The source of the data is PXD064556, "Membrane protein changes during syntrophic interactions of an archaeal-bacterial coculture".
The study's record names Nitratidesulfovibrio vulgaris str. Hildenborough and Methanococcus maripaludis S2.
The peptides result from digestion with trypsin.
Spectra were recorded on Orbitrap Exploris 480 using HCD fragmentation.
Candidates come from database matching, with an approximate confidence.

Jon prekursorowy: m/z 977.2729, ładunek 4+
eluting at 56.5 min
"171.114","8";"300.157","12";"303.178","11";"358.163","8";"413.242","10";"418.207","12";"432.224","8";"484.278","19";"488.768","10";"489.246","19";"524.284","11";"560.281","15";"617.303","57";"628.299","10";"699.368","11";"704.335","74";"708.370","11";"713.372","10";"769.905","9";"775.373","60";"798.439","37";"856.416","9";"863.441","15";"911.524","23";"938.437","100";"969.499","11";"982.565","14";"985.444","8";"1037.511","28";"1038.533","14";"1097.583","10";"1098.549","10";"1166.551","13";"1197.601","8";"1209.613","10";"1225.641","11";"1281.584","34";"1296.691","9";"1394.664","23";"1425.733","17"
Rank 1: AGHDAALAGVIALSDPTPTTVAVEAALLAATDLTGLEYAR
ID confidence: 0.60
Neutral mass: 3905.062 Da
Fragment ions:
"171.114","8" (none);"300.157","12" (none);"303.178","11" (none);"358.163","8" (none);"413.242","10" (none);"418.207","12" (none);"432.224","8" (b10(2+));"484.278","19" (none);"488.768","10" (b11(2+));"489.246","19" (none);"524.284","11" (b12(2+));"560.281","15" (none);"617.303","57" (none);"628.299","10" (none);"699.368","11" (none);"704.335","74" (none);"708.370","11" (y6);"713.372","10" (none);"769.905","9" (none);"775.373","60" (none);"798.439","37" (none);"856.416","9" (none);"863.441","15" (b10);"911.524","23" (none);"938.437","100" (none);"969.499","11" (none);"982.565","14" (none);"985.444","8" (none);"1037.511","28" (none);"1038.533","14" (none);"1097.583","10" (none);"1098.549","10" (none);"1166.551","13" (none);"1197.601","8" (none);"1209.613","10" (y11);"1225.641","11" (none);"1281.584","34" (none);"1296.691","9" (none);"1394.664","23" (none);"1425.733","17" (none)
Likely also present: GLELASQVLADGAAEILDEVYASGAADRQ [z=3] - 171.114: b2, 300.157: b3, 303.178: y2, 413.242: b4, 418.207: y3, 484.278: b5, 489.246: y4, 560.281: y5, 617.303: y6, 699.368: b7, 704.335: y7, 775.373: y8, 798.439: b8, 911.524: b9, 938.437: y9, 982.565: b10, 1037.511: y10, 1097.583: b11, 1166.551: y11, 1225.641: b13, 1281.584: y12, 1296.691: b14, 1394.664: y13, 1425.733: b15